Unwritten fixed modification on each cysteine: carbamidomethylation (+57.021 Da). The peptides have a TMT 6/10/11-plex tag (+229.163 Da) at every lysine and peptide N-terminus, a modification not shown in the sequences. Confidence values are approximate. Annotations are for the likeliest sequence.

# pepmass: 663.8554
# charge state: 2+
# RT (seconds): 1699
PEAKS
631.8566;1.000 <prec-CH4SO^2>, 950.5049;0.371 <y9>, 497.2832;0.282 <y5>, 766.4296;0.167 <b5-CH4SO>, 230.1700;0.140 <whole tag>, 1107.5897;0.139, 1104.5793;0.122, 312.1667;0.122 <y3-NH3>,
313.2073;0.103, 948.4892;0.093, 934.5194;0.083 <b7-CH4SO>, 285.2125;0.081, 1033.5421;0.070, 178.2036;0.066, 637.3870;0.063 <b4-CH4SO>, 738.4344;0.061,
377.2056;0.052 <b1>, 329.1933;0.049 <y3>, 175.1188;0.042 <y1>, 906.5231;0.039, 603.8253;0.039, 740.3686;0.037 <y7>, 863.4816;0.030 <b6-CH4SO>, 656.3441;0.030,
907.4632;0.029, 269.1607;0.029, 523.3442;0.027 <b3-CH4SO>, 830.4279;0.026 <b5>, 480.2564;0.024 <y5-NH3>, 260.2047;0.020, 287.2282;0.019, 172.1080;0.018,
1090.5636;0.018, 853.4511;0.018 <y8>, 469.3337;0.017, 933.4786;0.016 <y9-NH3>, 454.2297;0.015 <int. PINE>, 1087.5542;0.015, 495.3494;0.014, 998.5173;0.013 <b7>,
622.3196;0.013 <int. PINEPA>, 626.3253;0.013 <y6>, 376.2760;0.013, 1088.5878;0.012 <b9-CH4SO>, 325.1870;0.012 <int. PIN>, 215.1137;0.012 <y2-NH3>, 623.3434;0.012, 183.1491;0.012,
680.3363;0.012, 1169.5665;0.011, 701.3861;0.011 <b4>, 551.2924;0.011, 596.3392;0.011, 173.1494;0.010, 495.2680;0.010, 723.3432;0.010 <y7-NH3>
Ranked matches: {"M[+15.9949]PINEPAPGR": "99%"}
Mods: oxidation on M1; Chemical formula: C54[13C]4H96N15[15N]O17S; Monoisotopic mass: 1325.6965 Da; Precursor error: -0.2 ppm; Cleavages seen: 7 of 9; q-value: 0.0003; Organism: Mus musculus

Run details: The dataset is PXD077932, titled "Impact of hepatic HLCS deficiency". The analysed material came from Mus musculus. Experimental condition: run type: fraction series; material: liver; genotype: Hlcs floxed; time: 24 h fasted; tmt mix: eGFP-injected control and iCre-injected Hlcs liver knockout; fraction: 15. The proteins underwent trypsin digestion. Instrument: Orbitrap Fusion Lumos, HCD.